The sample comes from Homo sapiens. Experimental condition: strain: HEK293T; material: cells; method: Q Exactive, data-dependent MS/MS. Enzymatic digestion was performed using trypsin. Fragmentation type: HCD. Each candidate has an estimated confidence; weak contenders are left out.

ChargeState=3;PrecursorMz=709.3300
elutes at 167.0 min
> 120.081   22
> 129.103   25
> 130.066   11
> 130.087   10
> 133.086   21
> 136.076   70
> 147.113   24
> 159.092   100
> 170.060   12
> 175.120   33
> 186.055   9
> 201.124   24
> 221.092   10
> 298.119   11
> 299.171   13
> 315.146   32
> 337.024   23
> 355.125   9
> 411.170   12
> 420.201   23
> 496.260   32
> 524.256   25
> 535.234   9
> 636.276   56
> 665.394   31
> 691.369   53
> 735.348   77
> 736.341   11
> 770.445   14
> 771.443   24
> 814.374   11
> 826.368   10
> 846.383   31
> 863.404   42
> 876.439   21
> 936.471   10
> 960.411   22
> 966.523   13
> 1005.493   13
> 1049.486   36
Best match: QIANSQDGYVWQVTDMNR picked at isotope +1
Estimated probability: 80%
Observed mass: 2124.968 Da (M+1 peak)
Peak identities: 136.076: immonium Y | 159.092: immonium W | 175.120: y1 | 201.124: internal-VT | 221.092: internal-GY | 299.171: internal-IAN | 315.146: internal-WQ | 420.201: y3 | 496.260: b5-H2O | 535.234: y4 | 636.276: y5 | 735.348: y6 | 814.374: b8 | 846.383: y7-NH3 | 863.404: y7 | 960.411: b9-NH3 | 1049.486: y8